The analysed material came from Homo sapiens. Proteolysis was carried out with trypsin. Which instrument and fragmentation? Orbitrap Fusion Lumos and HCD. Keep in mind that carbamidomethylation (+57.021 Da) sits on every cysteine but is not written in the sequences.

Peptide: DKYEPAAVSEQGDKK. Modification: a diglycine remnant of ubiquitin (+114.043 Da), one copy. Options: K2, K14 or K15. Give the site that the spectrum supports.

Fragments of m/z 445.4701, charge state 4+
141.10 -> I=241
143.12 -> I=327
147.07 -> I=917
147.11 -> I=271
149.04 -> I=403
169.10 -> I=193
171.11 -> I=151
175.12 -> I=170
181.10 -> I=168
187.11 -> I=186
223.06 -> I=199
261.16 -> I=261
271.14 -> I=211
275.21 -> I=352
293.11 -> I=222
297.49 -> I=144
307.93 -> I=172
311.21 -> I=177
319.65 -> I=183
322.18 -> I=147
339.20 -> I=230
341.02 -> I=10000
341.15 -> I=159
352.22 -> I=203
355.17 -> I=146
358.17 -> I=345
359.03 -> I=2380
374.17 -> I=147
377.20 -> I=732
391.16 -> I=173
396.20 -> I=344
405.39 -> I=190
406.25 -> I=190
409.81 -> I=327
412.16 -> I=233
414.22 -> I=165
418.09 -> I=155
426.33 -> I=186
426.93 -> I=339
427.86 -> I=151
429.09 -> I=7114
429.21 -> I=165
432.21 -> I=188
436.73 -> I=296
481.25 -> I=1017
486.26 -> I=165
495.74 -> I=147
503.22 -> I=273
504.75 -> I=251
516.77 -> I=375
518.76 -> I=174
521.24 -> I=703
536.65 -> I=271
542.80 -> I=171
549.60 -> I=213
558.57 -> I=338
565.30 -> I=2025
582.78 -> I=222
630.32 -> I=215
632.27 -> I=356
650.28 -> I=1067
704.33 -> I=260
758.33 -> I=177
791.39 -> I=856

Checked against y9++ at 481.25, y11++ at 565.30 and b4+ at 650.28: K2 fits, no fit for K14. Ion evidence (y9++ at 481.25, y11++ at 565.30 and b4+ at 650.28) fits K2, not K15. K2 carries the modification: DK(+114.04)YEPAAVSEQGDKK.

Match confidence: secure
Explained peaks: 147.11 -> y1+, 187.11 -> y3-NH3++, 275.21 -> y2+, 297.49 -> y8+++, 339.20 -> int PAAV, 358.17 -> b2+, 374.17 -> b5++, 377.20 -> y11+++, 396.20 -> y7++, 429.21 -> int QGDK, 436.73 -> y8-H2O++, 481.25 -> y9++, 503.22 -> b3-H2O+, 516.77 -> y10++, 521.24 -> b3+, 565.30 -> y11++, 632.27 -> b4-H2O+, 650.28 -> b4+, 791.39 -> y7+